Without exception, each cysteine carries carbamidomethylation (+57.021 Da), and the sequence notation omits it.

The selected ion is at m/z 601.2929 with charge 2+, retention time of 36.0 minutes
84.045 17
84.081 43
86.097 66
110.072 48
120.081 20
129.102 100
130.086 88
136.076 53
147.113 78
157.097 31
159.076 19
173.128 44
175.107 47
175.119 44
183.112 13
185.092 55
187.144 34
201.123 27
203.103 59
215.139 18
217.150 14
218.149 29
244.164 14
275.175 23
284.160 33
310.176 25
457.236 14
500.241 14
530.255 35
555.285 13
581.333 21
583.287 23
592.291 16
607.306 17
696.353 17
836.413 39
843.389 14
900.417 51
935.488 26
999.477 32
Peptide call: TTVGM[+15.9949]DGTLYK
Probability: 99%
Chemical formula: C51H84N12O19S; Monoisotopic mass: 1200.5696 Da; Precursor error: +1.3 ppm; Explained intensity: 77%; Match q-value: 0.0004; Source protein: Hexokinase HKDC1 (Hkdc1, Q91W97)
Fragment ions:
  129.102 y1-H2O
  130.086 y1-NH3
  147.113 y1
  86.097 imm(L/I)
  203.103 b2
  185.092 b2-H2O
  136.076 imm(Y)
  900.417 y8
  175.107 a2
  173.128 internal TV-CO
  84.081 imm(K-NH3)
  836.413 y8-CH4SO
  187.144 internal TL-CO
  284.160 b3-H2O
  999.477 y9
  157.097 internal VG
  201.123 internal TV
  935.488 y9-CH4SO
  310.176 y2
  581.333 y5
  159.076 internal GT
  215.139 internal TL
  696.353 y6
  592.291 precursor-H2O++
  500.241 y9++
  843.389 y7
  183.112 internal TV-H2O

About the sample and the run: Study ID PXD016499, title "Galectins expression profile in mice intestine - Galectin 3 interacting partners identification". The sample was taken from Mus musculus. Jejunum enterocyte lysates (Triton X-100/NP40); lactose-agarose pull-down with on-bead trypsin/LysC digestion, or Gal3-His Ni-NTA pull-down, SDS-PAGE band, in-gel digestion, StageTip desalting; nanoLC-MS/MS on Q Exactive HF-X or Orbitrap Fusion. The sample: strain: C57BL/6; material: jejunum enterocytes. Cleavage enzyme: trypsin. Ion dissociation was performed by HCD.